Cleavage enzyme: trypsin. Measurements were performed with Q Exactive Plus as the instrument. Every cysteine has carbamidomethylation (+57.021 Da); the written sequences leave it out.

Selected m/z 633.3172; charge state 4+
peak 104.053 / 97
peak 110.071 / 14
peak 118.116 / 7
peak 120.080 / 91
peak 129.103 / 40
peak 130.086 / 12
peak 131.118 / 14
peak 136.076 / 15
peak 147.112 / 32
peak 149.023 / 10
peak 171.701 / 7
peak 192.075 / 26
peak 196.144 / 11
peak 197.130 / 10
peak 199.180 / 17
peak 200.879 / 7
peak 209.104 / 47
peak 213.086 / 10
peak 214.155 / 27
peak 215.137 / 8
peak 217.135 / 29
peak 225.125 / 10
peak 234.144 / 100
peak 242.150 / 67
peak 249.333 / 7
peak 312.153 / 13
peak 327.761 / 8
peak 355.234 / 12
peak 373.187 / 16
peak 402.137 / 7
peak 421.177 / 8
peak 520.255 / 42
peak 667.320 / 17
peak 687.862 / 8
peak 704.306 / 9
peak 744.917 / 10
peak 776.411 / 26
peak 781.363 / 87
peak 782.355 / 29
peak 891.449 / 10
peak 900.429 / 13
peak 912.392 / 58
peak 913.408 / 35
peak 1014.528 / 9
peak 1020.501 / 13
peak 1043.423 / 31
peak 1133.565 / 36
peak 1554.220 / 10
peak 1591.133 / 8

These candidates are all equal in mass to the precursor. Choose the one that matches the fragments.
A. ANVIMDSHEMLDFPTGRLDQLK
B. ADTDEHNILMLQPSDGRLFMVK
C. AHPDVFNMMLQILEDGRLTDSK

C, which is AHPDVFNMMLQILEDGRLTDSK. Tally of matched b and y ions: 1 for A, 1 for B and 13 for C.

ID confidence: 0.99
Fragment ions:
147.112 y1 +K
234.144 y2 +S
891.449 y8
1020.501 y9 +E
1133.565 y10 +L
687.862 y12 2+ +QI
209.104 b2 +AH
421.177 b4 +PD
520.255 b5 +V
667.320 b6 +F
781.363 b7 +N
912.392 b8 +M
1043.423 b9 +M
129.103 y1-H2O
130.086 y1-NH3
197.130 internal-LT-H2O
213.086 internal-PD
214.155 internal-LQ-CO
215.137 internal-LT
242.150 internal-LQ
312.153 internal-PDV
355.234 internal-LQI
373.187 internal-MLQ
704.306 internal-PDVFNM
104.053 imm(M)
110.071 imm(H)
120.080 imm(F)